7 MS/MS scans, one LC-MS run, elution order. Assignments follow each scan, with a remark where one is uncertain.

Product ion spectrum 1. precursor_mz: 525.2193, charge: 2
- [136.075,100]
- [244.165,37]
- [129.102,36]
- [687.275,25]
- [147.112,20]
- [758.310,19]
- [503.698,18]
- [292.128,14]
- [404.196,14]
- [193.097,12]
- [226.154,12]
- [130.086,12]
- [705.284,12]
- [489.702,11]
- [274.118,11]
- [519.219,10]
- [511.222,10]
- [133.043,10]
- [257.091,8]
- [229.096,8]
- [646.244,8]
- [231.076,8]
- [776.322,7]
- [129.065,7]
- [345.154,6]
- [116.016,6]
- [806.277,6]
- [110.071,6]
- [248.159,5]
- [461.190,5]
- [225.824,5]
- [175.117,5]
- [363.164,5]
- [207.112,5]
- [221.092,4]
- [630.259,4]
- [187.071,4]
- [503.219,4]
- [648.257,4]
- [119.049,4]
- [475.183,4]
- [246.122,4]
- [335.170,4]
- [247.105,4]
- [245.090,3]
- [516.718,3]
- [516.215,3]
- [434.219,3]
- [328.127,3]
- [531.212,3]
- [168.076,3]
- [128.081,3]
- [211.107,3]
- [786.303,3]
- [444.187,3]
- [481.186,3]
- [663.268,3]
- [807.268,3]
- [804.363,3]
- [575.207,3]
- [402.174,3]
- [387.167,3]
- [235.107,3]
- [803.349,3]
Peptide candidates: {"AGYAGE[Dehydrated]DC[Carbamidomethyl]PK": "75%"}
Explained peaks: 129.07 (b2); 129.10 (y1-H2O); 130.09 (y1-NH3); 133.04 (imm. C(cam)); 136.08 (imm. Y); 147.11 (y1); 193.10 (internal GY-CO); 207.11 (internal YA-CO); 221.09 (internal GY); 226.15 (y2-H2O); 235.11 (internal YA); 244.17 (y2); 274.12 (b3-H2O); 292.13 (b3); 335.17 (a4); 345.15 (b4-H2O); 363.16 (b4); 387.17 (y3-NH3); 402.17 (b5-H2O); 404.20 (y3); 461.19 (y8 2+); 481.19 (y9-NH3 2+); 489.70 (y9 2+); 516.22 (precursor-H2O 2+); 516.72 (precursor-H2O 2+ isotope); 519.22 (y4); 531.21 (b6); 630.26 (y5); 646.24 (b7); 687.28 (y6); 758.31 (y7); 806.28 (b8)

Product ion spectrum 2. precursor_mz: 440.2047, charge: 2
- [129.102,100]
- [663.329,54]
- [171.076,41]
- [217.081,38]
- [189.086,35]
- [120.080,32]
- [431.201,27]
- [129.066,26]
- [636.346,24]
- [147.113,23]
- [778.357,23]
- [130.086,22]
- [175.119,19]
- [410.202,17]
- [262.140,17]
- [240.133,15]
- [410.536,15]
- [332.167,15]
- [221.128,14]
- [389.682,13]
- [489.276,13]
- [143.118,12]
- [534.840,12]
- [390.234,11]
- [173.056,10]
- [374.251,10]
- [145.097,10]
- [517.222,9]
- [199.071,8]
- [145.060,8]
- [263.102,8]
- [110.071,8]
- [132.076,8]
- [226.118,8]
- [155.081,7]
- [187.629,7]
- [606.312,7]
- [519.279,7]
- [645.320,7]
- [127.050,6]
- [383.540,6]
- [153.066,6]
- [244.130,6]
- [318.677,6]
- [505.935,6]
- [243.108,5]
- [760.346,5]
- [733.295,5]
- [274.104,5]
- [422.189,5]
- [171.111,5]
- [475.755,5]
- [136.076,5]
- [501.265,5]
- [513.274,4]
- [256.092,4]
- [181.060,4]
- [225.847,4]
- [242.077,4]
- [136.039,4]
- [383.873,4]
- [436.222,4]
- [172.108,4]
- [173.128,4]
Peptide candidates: {"TDGSEKDK": "99%"}
Theoretical neutral mass: 878.3981 Da
Share of listed intensity explained: 51%
Backbone bonds with an ion: 7 of 7
Explained peaks: 129.10 (y1-H2O); 130.09 (y1-NH3); 147.11 (y1); 189.09 (a2); 199.07 (b2-H2O); 217.08 (b2); 244.13 (y2-H2O); 256.09 (b3-H2O); 262.14 (y2); 274.10 (b3); 332.17 (y6 2+); 389.68 (y7 2+); 390.23 (y3); 431.20 (precursor-H2O 2+); 501.27 (y4-H2O); 519.28 (y4); 606.31 (y5); 645.32 (y6-H2O); 663.33 (y6); 733.30 (b7); 760.35 (y7-H2O); 778.36 (y7)

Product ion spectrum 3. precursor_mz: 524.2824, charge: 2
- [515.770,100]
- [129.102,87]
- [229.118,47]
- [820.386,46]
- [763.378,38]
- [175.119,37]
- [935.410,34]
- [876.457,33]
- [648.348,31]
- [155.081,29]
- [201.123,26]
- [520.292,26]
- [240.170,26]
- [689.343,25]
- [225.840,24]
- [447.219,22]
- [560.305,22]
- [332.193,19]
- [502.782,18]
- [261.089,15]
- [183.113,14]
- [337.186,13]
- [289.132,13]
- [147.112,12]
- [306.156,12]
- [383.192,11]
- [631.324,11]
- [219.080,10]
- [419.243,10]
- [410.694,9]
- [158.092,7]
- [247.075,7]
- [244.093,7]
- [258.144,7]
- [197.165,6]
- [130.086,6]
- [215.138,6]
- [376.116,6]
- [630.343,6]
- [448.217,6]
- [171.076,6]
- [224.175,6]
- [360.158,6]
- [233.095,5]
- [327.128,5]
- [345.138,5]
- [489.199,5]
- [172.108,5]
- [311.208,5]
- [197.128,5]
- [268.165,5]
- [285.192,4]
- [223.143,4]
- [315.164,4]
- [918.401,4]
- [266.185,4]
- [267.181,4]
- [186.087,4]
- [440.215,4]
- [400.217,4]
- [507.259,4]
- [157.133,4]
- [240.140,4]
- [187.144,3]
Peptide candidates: {"[Carbamyl]-KLDQTIMR": "90%"}
Theoretical neutral mass: 1046.5543 Da
Share of listed intensity explained: 37%
Backbone bonds with an ion: 7 of 7
Explained peaks: 158.09 (y1-NH3); 172.11 (b1); 175.12 (y1); 267.18 (b2-H2O); 268.17 (b2-NH3); 285.19 (b2); 289.13 (y2-NH3); 306.16 (y2); 315.16 (b5 2+); 327.13 (internal DQT-H2O); 345.14 (internal DQT); 383.19 (b3-NH3); 400.22 (b3); 419.24 (y3); 515.77 (precursor-NH3 2+); 520.29 (y4); 630.34 (y5-H2O); 631.32 (y5-NH3); 648.35 (y5); 763.38 (y6); 876.46 (y7)

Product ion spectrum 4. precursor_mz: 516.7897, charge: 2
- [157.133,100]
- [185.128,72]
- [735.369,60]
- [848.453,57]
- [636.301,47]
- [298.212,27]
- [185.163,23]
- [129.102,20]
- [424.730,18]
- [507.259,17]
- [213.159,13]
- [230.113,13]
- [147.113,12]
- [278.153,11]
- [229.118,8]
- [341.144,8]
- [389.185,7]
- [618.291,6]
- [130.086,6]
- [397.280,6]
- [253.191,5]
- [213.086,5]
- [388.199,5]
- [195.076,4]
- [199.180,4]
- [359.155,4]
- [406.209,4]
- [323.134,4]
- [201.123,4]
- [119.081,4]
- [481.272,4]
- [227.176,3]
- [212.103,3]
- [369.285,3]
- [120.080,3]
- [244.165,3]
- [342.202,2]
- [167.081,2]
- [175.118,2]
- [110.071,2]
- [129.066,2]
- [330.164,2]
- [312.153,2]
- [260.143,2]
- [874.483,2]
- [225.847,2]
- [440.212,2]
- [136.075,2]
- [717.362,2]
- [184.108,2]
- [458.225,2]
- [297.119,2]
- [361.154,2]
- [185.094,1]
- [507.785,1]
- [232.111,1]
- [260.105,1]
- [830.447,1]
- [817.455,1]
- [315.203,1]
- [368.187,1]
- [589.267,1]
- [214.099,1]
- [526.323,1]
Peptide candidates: {"ALLVETQMK": "99%"}
Theoretical neutral mass: 1031.5685 Da
Share of listed intensity explained: 92%
Backbone bonds with an ion: 8 of 8
Explained peaks: 129.10 (y1-H2O); 130.09 (y1-NH3); 147.11 (y1); 157.13 (a2); 185.13 (b2); 185.16 (internal LV-CO); 199.18 (internal LL-CO); 201.12 (internal VE-CO); 212.10 (internal TQ-H2O); 213.16 (internal LV); 227.18 (internal LL); 229.12 (internal VE); 230.11 (internal TQ); 232.11 (internal QM-CO); 260.11 (internal QM); 260.14 (y2-H2O); 278.15 (y2); 298.21 (b3); 312.15 (internal VET-H2O); 330.16 (internal VET); 341.14 (internal ETQ-H2O); 342.20 (internal LVE); 359.16 (internal ETQ); 361.15 (internal TQM); 368.19 (y6 2+); 369.29 (a4); 388.20 (y3-H2O); 389.19 (y3-NH3); 397.28 (b4); 406.21 (y3); 424.73 (y7 2+); 458.23 (internal VETQ); 481.27 (y8 2+); 507.26 (y4); 507.79 (precursor-H2O 2+); 526.32 (b5); 618.29 (y5-H2O); 636.30 (y5); 717.36 (y6-H2O); 735.37 (y6); 830.45 (y7-H2O); 848.45 (y7)

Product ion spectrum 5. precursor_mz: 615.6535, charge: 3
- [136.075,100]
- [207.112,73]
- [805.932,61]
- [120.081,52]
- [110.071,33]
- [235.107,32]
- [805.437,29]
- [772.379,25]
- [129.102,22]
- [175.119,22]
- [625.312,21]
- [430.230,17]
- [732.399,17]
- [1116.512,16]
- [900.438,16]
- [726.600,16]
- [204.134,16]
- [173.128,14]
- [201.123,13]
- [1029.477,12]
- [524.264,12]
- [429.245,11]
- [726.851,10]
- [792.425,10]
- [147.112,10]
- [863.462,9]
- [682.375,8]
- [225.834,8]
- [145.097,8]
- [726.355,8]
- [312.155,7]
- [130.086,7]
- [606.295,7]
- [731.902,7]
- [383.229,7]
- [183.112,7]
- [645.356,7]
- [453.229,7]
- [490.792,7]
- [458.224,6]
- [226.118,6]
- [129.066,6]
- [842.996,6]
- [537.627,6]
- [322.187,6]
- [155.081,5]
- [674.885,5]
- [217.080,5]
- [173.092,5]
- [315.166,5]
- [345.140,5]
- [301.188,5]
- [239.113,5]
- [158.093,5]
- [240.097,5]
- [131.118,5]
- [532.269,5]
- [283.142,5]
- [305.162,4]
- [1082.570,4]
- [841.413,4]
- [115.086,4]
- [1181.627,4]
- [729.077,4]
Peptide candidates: {"AYFDLQTHVIQVPQ[Deamidated]GK": "50%", "AYFDLQTHVIQ[Deamidated]VPQGK": "15%", "AYFDLQ[Deamidated]THVIQVPQGK": "10%"}
The fragments leave the site open.
Explained peaks for the leading candidate: 110.07 (imm. H); 120.08 (imm. F); 129.10 (y1-H2O); 130.09 (y1-NH3); 136.08 (imm. Y); 147.11 (y1); 204.13 (y2); 207.11 (a2); 235.11 (b2); 239.11 (internal TH); 315.17 (y3-H2O); 430.23 (y4); 458.22 (internal DLQT); 537.63 (y14 3+); 674.89 (y12 2+); 732.40 (y13 2+); 805.93 (y14 2+); 841.41 (b15-NH3 2+)

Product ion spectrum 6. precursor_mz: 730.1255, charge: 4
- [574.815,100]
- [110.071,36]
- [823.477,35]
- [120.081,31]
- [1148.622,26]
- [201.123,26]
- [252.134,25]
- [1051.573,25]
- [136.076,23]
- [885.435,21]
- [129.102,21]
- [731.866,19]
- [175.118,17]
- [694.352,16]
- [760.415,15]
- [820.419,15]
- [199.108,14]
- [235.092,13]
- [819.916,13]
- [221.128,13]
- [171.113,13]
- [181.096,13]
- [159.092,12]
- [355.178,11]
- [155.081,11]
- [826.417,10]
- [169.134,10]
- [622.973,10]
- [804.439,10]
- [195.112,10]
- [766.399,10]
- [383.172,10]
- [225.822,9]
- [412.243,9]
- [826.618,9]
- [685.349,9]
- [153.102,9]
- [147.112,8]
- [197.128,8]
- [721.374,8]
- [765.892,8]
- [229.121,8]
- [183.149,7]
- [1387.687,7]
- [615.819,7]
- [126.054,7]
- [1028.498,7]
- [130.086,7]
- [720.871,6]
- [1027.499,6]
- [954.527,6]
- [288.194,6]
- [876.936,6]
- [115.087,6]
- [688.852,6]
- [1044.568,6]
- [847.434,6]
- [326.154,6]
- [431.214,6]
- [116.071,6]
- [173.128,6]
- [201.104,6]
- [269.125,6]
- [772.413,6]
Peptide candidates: {"PTVAANIHPSGSGPTPPGMPPMPGNILGPR": "90%"}
Theoretical neutral mass: 2916.4739 Da
Share of listed intensity explained: 58%
Backbone bonds with an ion: 9 of 29
Protein's organism: Homo sapiens
Explained peaks: 110.07 (imm. H); 155.08 (internal GP); 171.11 (a2); 173.13 (internal TV-CO); 175.12 (y1); 181.10 (b2-H2O); 195.11 (internal PP); 199.11 (b2); 201.12 (internal TV); 252.13 (internal PPG); 269.13 (internal PGN); 326.15 (internal MPP); 383.17 (internal PPGM); 412.24 (y8 2+); 574.82 (y11 2+); 685.35 (b15-H2O 2+); 694.35 (b15 2+); 765.89 (y15 2+); 766.40 (y15 2+ isotope); 804.44 (b8); 819.92 (b18 2+); 820.42 (b18 2+ isotope); 823.48 (y8); 885.44 (b19 2+); 954.53 (y9); 1051.57 (y10); 1148.62 (y11); 1387.69 (b15)

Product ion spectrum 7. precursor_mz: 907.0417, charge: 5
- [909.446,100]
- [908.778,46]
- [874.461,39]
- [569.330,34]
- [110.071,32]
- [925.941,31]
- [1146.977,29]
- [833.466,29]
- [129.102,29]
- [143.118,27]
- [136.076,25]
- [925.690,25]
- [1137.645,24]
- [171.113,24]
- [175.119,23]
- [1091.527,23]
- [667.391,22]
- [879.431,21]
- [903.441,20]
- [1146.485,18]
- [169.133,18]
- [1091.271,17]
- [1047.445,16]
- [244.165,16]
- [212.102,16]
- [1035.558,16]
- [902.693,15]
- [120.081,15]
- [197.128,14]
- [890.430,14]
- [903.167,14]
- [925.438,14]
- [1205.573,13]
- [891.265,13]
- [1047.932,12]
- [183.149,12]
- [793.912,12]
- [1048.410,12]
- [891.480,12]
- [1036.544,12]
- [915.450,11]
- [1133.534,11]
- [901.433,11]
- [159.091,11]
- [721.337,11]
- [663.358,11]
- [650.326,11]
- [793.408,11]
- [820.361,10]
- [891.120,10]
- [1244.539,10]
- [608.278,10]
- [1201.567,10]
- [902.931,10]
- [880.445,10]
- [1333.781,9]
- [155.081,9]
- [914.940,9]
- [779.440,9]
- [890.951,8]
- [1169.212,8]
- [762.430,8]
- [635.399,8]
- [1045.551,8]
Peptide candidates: {"AVVAQH[Carbamidomethyl]VAPPPGIVEIDSEKFAC[Carbamidomethyl]QWLNAHFEVNPDC[Carbamidomethyl]SVSR": "35%"}
Explained peaks: 110.07 (imm. H); 120.08 (imm. F); 143.12 (a2); 159.09 (imm. W); 171.11 (b2); 175.12 (y1); 608.28 (y5); 663.36 (b6); 762.43 (b7); 820.36 (y7); 833.47 (b8); 903.44 (precursor-H2O 5+)

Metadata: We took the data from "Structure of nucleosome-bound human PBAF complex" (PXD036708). Biological source: Homo sapiens. Conditions of this sample: strain: Expi293F; material: purified recombinant PBAF complex bound to acetylated nucleosome; treatment: DSS cross-linking with ADP-BeF3. For digestion, trypsin was used. Spectra were acquired by HCD fragmentation; the instrument was Q Exactive.